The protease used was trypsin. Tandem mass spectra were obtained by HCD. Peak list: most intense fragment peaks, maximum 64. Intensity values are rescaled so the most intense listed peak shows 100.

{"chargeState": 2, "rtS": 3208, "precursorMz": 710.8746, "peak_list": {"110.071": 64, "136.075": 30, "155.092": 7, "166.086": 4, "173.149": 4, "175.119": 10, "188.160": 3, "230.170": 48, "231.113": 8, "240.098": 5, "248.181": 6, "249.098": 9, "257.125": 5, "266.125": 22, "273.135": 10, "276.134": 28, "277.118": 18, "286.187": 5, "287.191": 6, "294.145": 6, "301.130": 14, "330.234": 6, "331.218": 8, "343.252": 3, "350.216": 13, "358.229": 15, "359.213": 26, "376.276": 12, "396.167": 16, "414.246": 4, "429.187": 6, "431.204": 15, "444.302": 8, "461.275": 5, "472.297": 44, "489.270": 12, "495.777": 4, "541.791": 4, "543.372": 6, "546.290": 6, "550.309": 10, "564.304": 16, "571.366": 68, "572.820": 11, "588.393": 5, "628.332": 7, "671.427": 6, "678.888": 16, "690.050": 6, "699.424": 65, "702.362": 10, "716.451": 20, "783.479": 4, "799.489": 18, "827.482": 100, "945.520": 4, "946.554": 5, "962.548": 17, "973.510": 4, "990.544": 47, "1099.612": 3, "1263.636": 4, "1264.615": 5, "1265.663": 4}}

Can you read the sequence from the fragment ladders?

Precursor m/z 710.8746 at 2+ works out to 1419.735 Da neutral mass.

For the y series, read from the C-terminus and start from water plus a proton (19.018):
y1 166.086: +147.068 = F
y2 294.145: +128.059 = Q
y3 431.204: +137.059 = H
Mass difference, last y ion to MH+: 989.54 = a gap of unknown composition

Reading the b ions from the N-terminus, with a proton (1.007) as the start:
b1 359.213: +358.206 = E with the terminal +229.16
b2 472.297: +113.084 = L/I
b3 571.366: +99.069 = V
b4 699.424: +128.058 = Q
b5 827.482: +128.058 = Q
b6 990.544: +163.062 = Y
Remainder from the last b ion to MH+ minus water: 412.19 = a gap of unknown composition

The matching peptide is (tmt)-ELVQQYHQF; 1419.735 Da is its calculated mass. Telling L from I takes more than these masses.

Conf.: secure, 99%
Fragment matches: 166.086 (y1+), 294.145 (y2+), 431.204 (y3+), 359.213 (b1+), 472.297 (b2+), 571.366 (b3+), 699.424 (b4+), 827.482 (b5+), 990.544 (b6+), 564.304 (b7++), 628.332 (b8++), 276.134 (y2-H2O+), 277.118 (y2-NH3+), 331.218 (a1+), 444.302 (a2+), 543.372 (a3+), 671.427 (a4+), 799.489 (a5+), 962.548 (a6+), 702.362 (precursor-NH3++), 257.125 (int(QQ)), 266.125 (int(HQ)), 273.135 (int(YH-CO)), 301.130 (int(YH)), 429.187 (int(QYH)), 110.071 (imm(H)), 136.075 (imm(Y)), 230.170 (whole tag)